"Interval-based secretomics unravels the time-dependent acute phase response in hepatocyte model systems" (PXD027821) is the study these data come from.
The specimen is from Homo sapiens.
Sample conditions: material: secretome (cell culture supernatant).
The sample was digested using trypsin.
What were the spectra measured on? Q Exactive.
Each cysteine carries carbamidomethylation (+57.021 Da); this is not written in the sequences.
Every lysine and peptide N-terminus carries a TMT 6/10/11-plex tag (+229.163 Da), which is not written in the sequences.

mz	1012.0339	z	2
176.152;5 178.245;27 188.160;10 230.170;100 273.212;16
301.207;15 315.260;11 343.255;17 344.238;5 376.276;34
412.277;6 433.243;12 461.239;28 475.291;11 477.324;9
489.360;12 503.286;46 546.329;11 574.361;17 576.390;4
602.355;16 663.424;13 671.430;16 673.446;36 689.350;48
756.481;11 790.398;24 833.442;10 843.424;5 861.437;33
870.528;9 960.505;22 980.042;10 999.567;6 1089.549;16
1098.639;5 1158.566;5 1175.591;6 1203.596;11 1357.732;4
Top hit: ACLDTAVENM(ox)PSLK, probability 0.99
Modifications: oxidation on M10
Chemical formula: C80[13C]8H149N19[15N]2O28S2
Calculated mass: 2022.0531 Da
Precursor error: +0.1 ppm
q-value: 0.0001
Neutral mass: 2022.053 Da
Order taken from the database: L3-D4
Peak assignments: {"y1+": 376.276, "y2+": 489.360, "y3+": 576.390, "y4+": 673.446, "b1+": 301.207, "b2+": 461.239, "b4+": 689.350, "b5+": 790.398, "b6+": 861.437, "b7+": 960.505, "b8+": 1089.549, "b9+": 1203.596, "y5-CH4SO+": 756.481, "y6-CH4SO+": 870.528, "y7-CH4SO+": 999.567, "y8-CH4SO+": 1098.639, "b6-H2O+": 843.424, "a1+": 273.212, "a2+": 433.243, "a3+": 546.329, "a6+": 833.442, "a9+": 1175.591, "parent-CH4SO++": 980.042, "tag ion": 230.170}